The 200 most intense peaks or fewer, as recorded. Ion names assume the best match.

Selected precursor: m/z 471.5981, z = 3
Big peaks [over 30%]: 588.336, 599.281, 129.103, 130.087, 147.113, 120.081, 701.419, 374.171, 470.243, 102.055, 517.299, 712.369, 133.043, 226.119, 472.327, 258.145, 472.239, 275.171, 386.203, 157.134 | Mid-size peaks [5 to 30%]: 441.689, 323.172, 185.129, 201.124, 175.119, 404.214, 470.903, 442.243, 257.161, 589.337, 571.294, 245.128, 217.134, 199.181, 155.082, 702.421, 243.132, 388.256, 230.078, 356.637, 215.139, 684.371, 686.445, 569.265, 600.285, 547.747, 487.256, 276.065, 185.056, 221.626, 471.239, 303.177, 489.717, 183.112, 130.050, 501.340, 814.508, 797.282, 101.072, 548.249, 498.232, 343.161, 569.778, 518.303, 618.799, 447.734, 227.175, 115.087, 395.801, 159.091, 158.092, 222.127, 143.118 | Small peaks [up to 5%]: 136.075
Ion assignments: 101.072 immonium Q, 102.055 immonium E, 120.081 immonium F, 129.103 y(1)-18, 130.087 y(1)-17, 147.113 y(1), 155.082 b(2), 157.134 int. LA-28, 185.129 int. LA, 199.181 int. LL-28, 215.139 int. EL-28, 217.134 int. PF-28, 226.119 b(3), 227.175 int. LL, 243.132 int. EL, 245.128 int. PF, 257.161 y(2)-18, 258.145 y(2)-17, 275.171 y(2), 323.172 b(4), 374.171 int. PFE, 386.203 y(3)-18, 404.214 y(3), 487.256 int. PFEL, 517.299 y(4), 518.303 y(4) 13C, 588.336 y(5), 589.337 y(5) 13C, 599.281 b(6), 600.285 b(6) 13C, 684.371 a(7), 701.419 y(6), 702.421 y(6) 13C, 712.369 b(7), 814.508 y(7)
Top hit: PGAPFELLALEQK
Confidence: confident, 99%
Modifications: none; Chemical formula: C66H105N15O19; Calculated mass: 1411.7711 Da; Precursor error: +1.0 ppm; Species: Paracoccus denitrificans; Order taken from the database: P1-G2, F5-E6

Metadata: Sample organism: Paracoccus denitrificans PD1222. Recorded for this sample: strain: PD1222; material: cells; time: mid-exponential phase; extract: SDS lysate, tryptic peptides (SP3). The digest was prepared with trypsin. Spectra from Q Exactive.